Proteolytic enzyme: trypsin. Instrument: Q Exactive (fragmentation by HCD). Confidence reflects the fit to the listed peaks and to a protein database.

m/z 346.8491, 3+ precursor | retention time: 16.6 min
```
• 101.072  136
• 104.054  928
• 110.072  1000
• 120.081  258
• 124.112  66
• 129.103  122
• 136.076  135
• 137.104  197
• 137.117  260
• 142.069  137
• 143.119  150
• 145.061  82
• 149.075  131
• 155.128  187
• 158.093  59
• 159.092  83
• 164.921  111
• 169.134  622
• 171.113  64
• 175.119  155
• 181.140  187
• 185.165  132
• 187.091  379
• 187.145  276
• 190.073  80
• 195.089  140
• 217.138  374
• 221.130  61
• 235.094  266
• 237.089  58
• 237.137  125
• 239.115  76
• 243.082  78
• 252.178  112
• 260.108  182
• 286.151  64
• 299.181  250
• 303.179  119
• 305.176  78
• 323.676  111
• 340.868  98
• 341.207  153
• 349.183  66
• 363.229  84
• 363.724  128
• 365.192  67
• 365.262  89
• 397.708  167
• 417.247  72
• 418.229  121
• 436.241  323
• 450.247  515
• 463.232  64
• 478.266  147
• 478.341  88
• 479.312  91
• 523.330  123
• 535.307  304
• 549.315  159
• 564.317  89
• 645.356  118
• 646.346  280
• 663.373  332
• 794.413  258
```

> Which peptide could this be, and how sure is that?
* IMMQVHGSK[Label:13C(6)15N(2)] (very high)

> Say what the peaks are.
ion	m/z
y1	155.128
y3	299.181
y4	436.241
y5	535.307
y6	663.373
y7	794.413
y7^2	397.708
y8^2	463.232
y1-H2O	137.117
y4-H2O	418.229
y6-H2O	645.356
y6-NH3	646.346
y6-NH3^2	323.676
a2	217.138
int GS	145.061
int HG	195.089
int VH	237.137
int MQ	260.108
int QVH	365.192
imm(Q)	101.072
imm(M)	104.054
imm(H)	110.072

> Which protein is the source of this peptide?
Mitochondrial adenyl nucleotide antiporter SLC25A24 (SLC25A24, Q6NUK1), residues 220 to 228.

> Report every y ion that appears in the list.
y1, y3, y4, y5, y6, y7 and y8.